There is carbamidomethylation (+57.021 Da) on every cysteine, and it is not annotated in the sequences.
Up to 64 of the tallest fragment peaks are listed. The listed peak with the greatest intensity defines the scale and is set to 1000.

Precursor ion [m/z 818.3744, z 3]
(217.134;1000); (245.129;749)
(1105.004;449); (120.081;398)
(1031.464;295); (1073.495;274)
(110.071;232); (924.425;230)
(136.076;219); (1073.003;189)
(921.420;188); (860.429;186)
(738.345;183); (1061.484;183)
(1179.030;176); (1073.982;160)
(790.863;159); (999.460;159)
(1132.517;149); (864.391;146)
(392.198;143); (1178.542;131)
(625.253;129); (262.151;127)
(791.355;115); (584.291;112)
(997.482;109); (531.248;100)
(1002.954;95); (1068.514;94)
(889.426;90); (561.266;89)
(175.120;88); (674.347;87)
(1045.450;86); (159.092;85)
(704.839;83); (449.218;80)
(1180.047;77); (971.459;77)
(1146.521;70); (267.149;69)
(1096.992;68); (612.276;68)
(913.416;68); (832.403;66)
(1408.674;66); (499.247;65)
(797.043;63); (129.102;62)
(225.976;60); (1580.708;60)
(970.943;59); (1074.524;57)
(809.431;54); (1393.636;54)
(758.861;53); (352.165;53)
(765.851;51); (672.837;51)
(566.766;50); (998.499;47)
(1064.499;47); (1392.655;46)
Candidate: PFFGYNFGDYLAHWLSM(ox)ESR
Confidence: firm
Modified residues: oxidation on M17
Molecular formula: C116H153N27O31S
Explained intensity: 80%
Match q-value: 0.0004
Residues whose order the peaks leave open: G8-D9, Y10-L11, S16-E18
Assignments: a_2+ = 217.134, b_2+ = 245.129, y_18++ = 1105.004, imm. F = 120.081, y_17++ = 1031.464, imm. H = 110.071, y_7+ = 924.425, imm. Y = 136.076, y_18-CH4SO++ = 1073.003, y_15++ = 921.420, y_7-CH4SO+ = 860.429, y_6+ = 738.345, y_8+ = 1061.484, y_13++ = 790.863, y_17-CH4SO++ = 999.460, y_9+ = 1132.517, y_14++ = 864.391, b_3+ = 392.198, y_19++ = 1178.542, y_5+ = 625.253, y_2+ = 262.151, a_5+ = 584.291, y_8-CH4SO+ = 997.482, y_8++ = 531.248, y_16++ = 1002.954, y_15-CH4SO++ = 889.426, y_5-CH4SO+ = 561.266, y_1+ = 175.120, y_6-CH4SO+ = 674.347, b_9+ = 1045.450, imm. W = 159.092, y_11++ = 704.839, b_4+ = 449.218, b_5+ = 612.276, y_14-CH4SO++ = 832.403, y_11+ = 1408.674, y_8-CH4SO++ = 499.247, parent-CH4SO+++ = 797.043, y_13+ = 1580.708, y_13-CH4SO++ = 758.861, internal-FFG = 352.165, y_11-CH4SO++ = 672.837, y_9++ = 566.766

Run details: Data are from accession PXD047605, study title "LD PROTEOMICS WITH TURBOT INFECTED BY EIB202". Organism: Scophthalmus maximus. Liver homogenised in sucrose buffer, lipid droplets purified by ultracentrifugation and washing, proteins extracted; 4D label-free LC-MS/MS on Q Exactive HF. Sample conditions: material: liver lipid droplets; time: 48 hours post-injection; treatment: PBS injection (control). The protease used was trypsin. The mass spectrometer used was Q Exactive HF, with HCD as the fragmentation method.